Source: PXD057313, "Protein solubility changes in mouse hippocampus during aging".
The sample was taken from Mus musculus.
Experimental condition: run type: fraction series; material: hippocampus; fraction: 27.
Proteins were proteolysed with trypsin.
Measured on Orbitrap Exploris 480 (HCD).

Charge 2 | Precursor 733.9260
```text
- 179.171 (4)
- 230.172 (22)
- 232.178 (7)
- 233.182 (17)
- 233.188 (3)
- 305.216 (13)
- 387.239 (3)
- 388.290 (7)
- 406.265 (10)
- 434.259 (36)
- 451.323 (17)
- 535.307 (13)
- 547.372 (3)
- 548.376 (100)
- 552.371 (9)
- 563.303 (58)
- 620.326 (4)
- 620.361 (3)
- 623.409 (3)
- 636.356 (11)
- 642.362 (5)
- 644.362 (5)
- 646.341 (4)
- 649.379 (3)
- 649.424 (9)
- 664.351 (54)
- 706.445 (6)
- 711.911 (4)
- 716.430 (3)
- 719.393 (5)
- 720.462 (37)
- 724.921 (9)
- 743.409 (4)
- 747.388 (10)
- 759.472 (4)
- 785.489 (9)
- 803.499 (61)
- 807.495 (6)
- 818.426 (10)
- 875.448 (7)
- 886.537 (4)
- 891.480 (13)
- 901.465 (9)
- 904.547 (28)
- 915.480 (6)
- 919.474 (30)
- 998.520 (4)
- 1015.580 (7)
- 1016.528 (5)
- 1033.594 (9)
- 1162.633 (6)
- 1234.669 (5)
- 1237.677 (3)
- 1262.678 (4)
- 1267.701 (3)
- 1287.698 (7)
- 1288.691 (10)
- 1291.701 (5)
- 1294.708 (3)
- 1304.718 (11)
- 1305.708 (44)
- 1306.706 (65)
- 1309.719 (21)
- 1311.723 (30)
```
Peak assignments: 548.376: y2+, 803.499: y5+, 563.303: b2+, 664.351: b3+, 434.259: b1+, 919.474: b6+, 904.547: y6+, 451.323: y1+, 891.480: a6+, 305.216: whole tag, 535.307: a2+, 636.356: a3+, 818.426: b5+, 406.265: a1+, 785.489: y5-H2O+, 724.921: prec-H2O++, 901.465: b6-H2O+, 649.424: y3+, 1033.594: y7+, 1015.580: y7-H2O+, 706.445: y4+, 1016.528: b7+, 646.341: b3-H2O+, 886.537: y6-H2O+, 998.520: b7-H2O+
Likeliest peptide: (+304.21)-EETPGTPK(+304.21) (secure, 99%)
Modified residues: a TMTpro tag on the N-terminus and a TMTpro tag on K8
Theoretical neutral mass: 1465.8274 Da
Error: +6.9 ppm
Explained intensity: 57%
Species: Mus musculus
Measured neutral mass: 1465.837 Da
Order taken from the database: none
Probably mixed in: (+304.21)-EEPSPATK(+304.21), 2+, precursor 733.93. Ions: 552.371: y2+, 623.409: y3+, 720.462: y4+, 747.388: b4+, 807.495: y5+, 915.480: b6+